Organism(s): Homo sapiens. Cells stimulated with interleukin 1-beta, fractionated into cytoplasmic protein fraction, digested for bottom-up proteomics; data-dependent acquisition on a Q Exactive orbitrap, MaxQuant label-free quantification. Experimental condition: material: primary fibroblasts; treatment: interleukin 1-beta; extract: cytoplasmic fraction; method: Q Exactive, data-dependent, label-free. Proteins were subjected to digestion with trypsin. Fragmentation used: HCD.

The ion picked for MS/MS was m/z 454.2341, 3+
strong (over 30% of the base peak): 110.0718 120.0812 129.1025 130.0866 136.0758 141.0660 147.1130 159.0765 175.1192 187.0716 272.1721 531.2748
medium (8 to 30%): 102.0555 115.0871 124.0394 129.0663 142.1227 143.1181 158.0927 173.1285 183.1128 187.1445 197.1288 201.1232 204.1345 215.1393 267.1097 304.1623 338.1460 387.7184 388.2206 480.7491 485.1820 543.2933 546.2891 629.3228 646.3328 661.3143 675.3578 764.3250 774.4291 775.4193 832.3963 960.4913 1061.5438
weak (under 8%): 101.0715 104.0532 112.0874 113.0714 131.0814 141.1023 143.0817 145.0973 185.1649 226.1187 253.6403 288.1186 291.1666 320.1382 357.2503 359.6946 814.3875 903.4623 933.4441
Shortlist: {"GELTGEVRMPSGK": 0.50, "GEITGEVRMPSGK": 0.50}
I/L variants: identical fragment masses.
Measured neutral mass: 1359.680 Da
Annotated peaks, taking the likeliest candidate: Imm-E = 102.06, Imm-M = 104.05, Imm-R-NH3 = 112.09, y1-H2O = 129.10, y1-NH3 = 130.09, y1 = 147.11, a2 = 159.08, b2 = 187.07, y2 = 204.13, int TGE = 288.12, y3 = 291.17, y7++ = 387.72, y4 = 388.22, y9++ = 480.75, y10++ = 531.27, y6 = 675.36, y7 = 774.43, y9 = 960.49, y10 = 1061.54